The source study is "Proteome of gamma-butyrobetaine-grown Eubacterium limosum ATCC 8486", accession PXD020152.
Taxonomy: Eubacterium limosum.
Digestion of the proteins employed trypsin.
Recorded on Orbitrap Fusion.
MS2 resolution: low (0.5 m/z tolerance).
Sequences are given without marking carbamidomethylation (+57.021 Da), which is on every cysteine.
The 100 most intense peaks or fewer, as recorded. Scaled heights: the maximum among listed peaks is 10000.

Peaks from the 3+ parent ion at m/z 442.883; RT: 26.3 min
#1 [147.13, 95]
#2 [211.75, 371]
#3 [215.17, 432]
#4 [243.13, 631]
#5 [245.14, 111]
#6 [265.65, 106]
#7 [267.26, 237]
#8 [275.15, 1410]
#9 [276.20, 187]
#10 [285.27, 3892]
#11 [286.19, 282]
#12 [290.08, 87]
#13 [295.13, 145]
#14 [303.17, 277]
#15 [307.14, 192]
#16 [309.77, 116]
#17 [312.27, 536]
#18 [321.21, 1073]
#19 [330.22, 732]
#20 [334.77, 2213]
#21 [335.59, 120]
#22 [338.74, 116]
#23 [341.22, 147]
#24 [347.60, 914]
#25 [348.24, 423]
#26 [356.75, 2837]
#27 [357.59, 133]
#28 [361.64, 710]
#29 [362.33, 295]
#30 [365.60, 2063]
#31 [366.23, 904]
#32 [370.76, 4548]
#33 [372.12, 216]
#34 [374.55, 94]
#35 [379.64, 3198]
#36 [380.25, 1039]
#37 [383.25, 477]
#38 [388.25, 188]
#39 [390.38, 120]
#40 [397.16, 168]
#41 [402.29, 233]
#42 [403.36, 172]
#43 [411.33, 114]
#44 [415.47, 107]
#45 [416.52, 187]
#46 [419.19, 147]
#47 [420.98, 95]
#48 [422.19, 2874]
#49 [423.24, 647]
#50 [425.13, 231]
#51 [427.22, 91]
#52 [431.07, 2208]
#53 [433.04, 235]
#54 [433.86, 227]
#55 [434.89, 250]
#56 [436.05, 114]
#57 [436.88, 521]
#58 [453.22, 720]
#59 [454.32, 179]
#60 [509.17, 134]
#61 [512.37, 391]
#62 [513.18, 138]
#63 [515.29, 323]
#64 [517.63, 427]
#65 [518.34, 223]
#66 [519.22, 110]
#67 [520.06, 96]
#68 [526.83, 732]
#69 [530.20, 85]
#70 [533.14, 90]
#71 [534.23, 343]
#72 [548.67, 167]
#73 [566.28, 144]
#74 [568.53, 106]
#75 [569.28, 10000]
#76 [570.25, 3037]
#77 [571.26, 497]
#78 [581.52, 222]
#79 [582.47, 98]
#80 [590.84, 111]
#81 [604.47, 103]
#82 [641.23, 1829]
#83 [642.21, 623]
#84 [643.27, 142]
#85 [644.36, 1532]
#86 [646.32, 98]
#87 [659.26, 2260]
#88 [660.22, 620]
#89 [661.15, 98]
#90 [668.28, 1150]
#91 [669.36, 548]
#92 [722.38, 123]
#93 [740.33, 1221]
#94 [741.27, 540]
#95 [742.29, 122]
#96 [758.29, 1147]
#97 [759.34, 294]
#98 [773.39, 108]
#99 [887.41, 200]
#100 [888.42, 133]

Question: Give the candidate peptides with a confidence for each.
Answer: EREDEVFFGAK [99%]

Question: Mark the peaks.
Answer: 275.15 y3; 285.27 y5++; 321.21 b5-H2O++; 330.22 b5++; 334.77 y6++; 370.76 b6-H2O++; 379.64 b6++; 422.19 y4; 423.24 y4 iso1; 453.22 b7++; 526.83 b8++; 569.28 y5; 570.25 y5 iso1; 641.23 b5-H2O; 659.26 b5; 660.22 b5 iso1; 668.28 y6; 669.36 y6 iso1; 740.33 b6-H2O; 758.29 b6; 759.34 b6 iso1

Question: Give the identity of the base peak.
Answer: You are looking at y5 at m/z 569.28, which corresponds to the last 5 residues (FFGAK), charge 1+.

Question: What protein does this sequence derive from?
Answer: Uncharacterized protein (B2M23_15380, A0AAC9W3M5), residues 68 to 78 (not unique: other genes encoding it, 1).

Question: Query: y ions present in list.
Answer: y3, y4, y5 and y6.

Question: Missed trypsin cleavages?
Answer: 1 left uncut: after R2.